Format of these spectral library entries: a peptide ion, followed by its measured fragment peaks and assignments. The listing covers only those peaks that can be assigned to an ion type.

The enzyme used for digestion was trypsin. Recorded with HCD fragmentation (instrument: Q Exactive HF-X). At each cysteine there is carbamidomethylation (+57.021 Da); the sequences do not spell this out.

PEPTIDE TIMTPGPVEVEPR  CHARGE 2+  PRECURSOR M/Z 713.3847
104.054: 46 imm. M
155.084: 39 int PG
175.121: 47 y1
187.147: 642 a2
205.104: 69 int MT-CO
215.142: 543 b2
233.099: 178 int MT
272.175: 206 y2
346.184: 169 b3
413.233: 106 y7++
447.231: 80 b4
490.270: 529 y9++
500.292: 53 y4
540.796: 119 y10++
597.312: 89 y11-H2O++
629.335: 48 y5
825.456: 88 y7
882.480: 123 y8
979.532: 999 y9
1080.585: 137 y10
1211.626: 203 y11
Confidence: firm

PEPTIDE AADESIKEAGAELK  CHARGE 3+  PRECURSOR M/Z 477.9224
102.057: 149 imm. E
115.088: 848 a2
129.104: 999 y1-H2O
130.088: 291 y1-NH3
143.084: 561 b2
147.115: 549 y1
258.115: 129 b3
260.201: 356 y2
314.102: 154 int DES-H2O
332.112: 141 int DES
423.244: 120 y8++
517.309: 137 y5
523.308: 217 y10++
578.824: 137 y11-H2O++
587.828: 228 y11++
588.341: 275 y6
645.340: 770 y12++
680.859: 509 y13++
717.389: 303 y7
845.486: 206 y8
Confidence: firm

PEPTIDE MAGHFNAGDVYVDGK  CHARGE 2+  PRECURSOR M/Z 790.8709
104.054: 44 imm. M
110.073: 293 imm. H
129.104: 277 y1-H2O
130.088: 90 y1-NH3
136.078: 296 imm. Y
147.115: 201 y1
167.095: 154 int GH-CO
175.092: 68 a2
186.126: 112 y2-H2O
187.110: 50 y2-NH3
195.090: 184 int GH
203.088: 51 b2
204.137: 999 y2
235.148: 45 int VY-CO
263.142: 47 int VY
266.129: 57 int AGH
285.138: 59 int HF
301.155: 80 y3-H2O
319.165: 800 y3
342.160: 73 int GHF
369.175: 476 a4
378.170: 54 int DVY
397.170: 500 b4
400.228: 46 y4-H2O
413.199: 43 int AGHF
418.235: 346 y4
451.190: 54 b9++
500.724: 45 b10++
516.246: 219 a5
544.241: 310 b5
581.301: 305 y5
658.286: 149 b6
661.322: 233 y12++
680.370: 197 y6
689.832: 197 y13++
725.350: 117 y14++
725.852: 123 y14++ 13C
729.322: 173 b7
781.865: 112 precursor-H2O++
782.361: 215 precursor-NH3++
786.342: 46 b8
852.420: 219 y8
884.348: 40 b9-NH3
901.375: 260 b9
923.459: 171 y9
983.421: 48 b10-NH3
1000.444: 289 b10
1037.503: 355 y10
1163.509: 222 b11
1184.572: 387 y11
1262.579: 110 b12
1377.606: 109 b13
1378.616: 122 b13 13C
Confidence: firm

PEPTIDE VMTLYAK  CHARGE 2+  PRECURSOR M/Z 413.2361
104.055: 999 imm. M
129.104: 662 y1-H2O
130.088: 276 y1-NH3
136.077: 155 imm. Y
147.115: 650 y1
200.142: 89 y2-H2O
201.126: 76 y2-NH3
203.124: 681 a2
218.153: 238 y2
231.120: 105 b2
381.218: 307 y3
494.308: 115 y4
595.355: 622 y5
708.383: 131 y6-H2O
726.394: 317 y6
Confidence: good

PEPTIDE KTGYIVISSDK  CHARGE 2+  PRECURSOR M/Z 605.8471
101.109: 83 a1
129.104: 999 y1-H2O
130.088: 118 y1-NH3
136.078: 169 imm. Y
147.115: 241 y1
230.153: 78 b2
349.178: 77 y3
436.210: 223 y4
549.297: 141 y5
563.325: 61 b5
596.844: 144 precursor-H2O++
648.364: 166 y6
761.450: 122 y7
775.474: 54 b7
981.538: 305 y9
1064.574: 91 b10
1082.586: 356 y10
Confidence: firm